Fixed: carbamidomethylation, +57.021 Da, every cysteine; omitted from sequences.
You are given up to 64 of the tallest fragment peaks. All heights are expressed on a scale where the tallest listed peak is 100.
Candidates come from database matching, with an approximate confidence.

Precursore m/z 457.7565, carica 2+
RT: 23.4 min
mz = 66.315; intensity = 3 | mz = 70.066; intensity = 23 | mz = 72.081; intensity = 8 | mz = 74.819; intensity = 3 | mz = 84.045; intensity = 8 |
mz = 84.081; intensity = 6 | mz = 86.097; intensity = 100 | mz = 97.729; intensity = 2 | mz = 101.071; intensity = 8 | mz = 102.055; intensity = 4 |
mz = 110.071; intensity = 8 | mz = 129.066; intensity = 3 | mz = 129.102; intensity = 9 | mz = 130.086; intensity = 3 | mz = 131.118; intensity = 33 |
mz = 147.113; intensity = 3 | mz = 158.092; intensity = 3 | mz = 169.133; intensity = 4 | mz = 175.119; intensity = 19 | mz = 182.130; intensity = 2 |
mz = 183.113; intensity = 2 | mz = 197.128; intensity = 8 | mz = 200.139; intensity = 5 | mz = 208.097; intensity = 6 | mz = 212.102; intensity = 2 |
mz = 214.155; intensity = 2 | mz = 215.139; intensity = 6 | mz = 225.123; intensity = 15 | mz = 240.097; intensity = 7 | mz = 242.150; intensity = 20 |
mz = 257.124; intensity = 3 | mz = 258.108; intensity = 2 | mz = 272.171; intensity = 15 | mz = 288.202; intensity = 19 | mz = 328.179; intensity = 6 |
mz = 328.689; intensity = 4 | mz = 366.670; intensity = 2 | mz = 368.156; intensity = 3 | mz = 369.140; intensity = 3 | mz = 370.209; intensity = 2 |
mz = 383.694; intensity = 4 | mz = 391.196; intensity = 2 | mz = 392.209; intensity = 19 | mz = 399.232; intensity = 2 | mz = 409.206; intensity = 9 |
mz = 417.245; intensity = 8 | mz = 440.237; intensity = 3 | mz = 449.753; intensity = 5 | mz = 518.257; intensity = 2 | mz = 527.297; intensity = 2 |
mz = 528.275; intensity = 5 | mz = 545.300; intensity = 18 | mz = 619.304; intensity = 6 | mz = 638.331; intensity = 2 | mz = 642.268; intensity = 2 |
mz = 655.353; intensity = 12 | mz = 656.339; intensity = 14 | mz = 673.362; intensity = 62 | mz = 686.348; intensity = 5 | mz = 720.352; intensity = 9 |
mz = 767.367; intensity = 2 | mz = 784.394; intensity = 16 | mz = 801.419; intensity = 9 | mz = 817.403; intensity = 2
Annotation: 84.045 -> imm E-H2O, 86.097 -> imm L/I, 101.071 -> imm Q, 102.055 -> imm E, 158.092 -> y1-NH3, 175.119 -> y1, 214.155 -> a2, 225.123 -> b2-NH3, 240.097 -> int. QE-H2O, 242.150 -> b2, 257.124 -> int. QQ, 258.108 -> int. QE, 288.202 -> y2, 328.179 -> y5-H2O++, 370.209 -> b3, 392.209 -> y6-H2O++, 399.232 -> y3-H2O, 417.245 -> y3, 527.297 -> y4-H2O, 528.275 -> y4-NH3, 545.300 -> y4, 655.353 -> y5-H2O, 656.339 -> y5-NH3, 673.362 -> y5, 784.394 -> y6-NH3, 801.419 -> y6
Top candidate: LQQQELR
Estimated probability: 0.99
Mods: none
Matched intensity: 63%
Bond coverage: 6 of 6
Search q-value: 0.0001
From protein: Kinesin-like protein KIF2A (Kif2a, P28740)
Probable co-eluting peptide: VPTTVEDR, charge 2, m/z 458.74; its peaks: 197.128 -> b2, 518.257 -> y4, 619.304 -> y5, 720.352 -> y6, 817.403 -> y7

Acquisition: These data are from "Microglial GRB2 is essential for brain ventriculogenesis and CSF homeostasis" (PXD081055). The sample analysed here came from Mus musculus. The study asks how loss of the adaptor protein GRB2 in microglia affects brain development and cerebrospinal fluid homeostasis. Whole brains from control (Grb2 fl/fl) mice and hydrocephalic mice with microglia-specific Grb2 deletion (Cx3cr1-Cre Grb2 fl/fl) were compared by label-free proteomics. Sample details: material: whole brain; genotype: microglia-specific Grb2 knockout (Cx3cr1-Cre Grb2 fl/fl); health: hydrocephalus. The proteins had been digested by trypsin. The peptide ions were fragmented by HCD; the mass spectrometer was Q Exactive Plus.